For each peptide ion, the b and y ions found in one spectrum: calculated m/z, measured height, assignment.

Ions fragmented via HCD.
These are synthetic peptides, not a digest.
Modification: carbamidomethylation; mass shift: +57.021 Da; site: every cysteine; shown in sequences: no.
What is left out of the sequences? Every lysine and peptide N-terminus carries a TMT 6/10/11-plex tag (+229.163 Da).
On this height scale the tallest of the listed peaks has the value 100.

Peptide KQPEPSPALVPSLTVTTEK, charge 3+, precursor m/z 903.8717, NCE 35
358.2470/7 b2++
376.2757/18 y1
406.7733/1 b3++
471.2946/35 b4++
505.3183/11 y2
519.8210/9 b5++
554.3266/9 y8++
563.3370/33 b6++
587.4281/11 b1
602.8530/7 y9++
606.3660/19 y3
611.8635/6 b7++
647.3820/100 b8++
703.9240/58 b9++
707.4137/38 y4
715.4867/19 b2
753.4583/19 b10++
806.4821/15 y5
907.5298/18 y6
941.5820/23 b4
1020.6138/5 y7
1038.6348/1 b5
1107.6459/9 y8
1125.6669/10 b6
1204.6986/60 y9
1293.7567/7 b8
1303.7671/4 y10
1406.8408/11 b9
1505.9092/9 b10
1584.9410/1 y13

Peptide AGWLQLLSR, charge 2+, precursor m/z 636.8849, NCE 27
175.1190/100 y1
262.1510/17 y2
301.2073/99 b1
375.2350/11 y3
488.3191/9 y4
544.3081/49 b3
616.3777/36 y5
657.3922/53 b4
729.4617/25 y6
785.4507/75 b5
898.5348/59 b6
972.5625/65 y8
1011.6189/40 b7
1098.6509/41 b8

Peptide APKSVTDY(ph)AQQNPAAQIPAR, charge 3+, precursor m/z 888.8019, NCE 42
175.1190/48 y1
246.1561/4 y2
301.2073/67 b1
343.2088/76 y3
378.2626/9 b3++
398.2601/3 b2
412.2429/2 y8++
421.7787/19 b4++
456.2929/20 y4
471.3128/17 b5++
521.8367/12 b6++
579.3502/100 b7++
584.3515/15 y5
655.3886/28 y6
700.8650/19 b8++
726.4257/15 y7
736.3835/18 b9++
755.5180/7 b3
800.4128/10 b10++
823.4785/76 y8
842.5500/5 b4
864.4421/5 b11++
937.5214/22 y9
941.6184/4 b5
1042.6661/3 b6
1065.5800/10 y10
1157.6930/5 b7
1193.6385/7 y11
1264.6757/4 y12
1507.7053/2 y13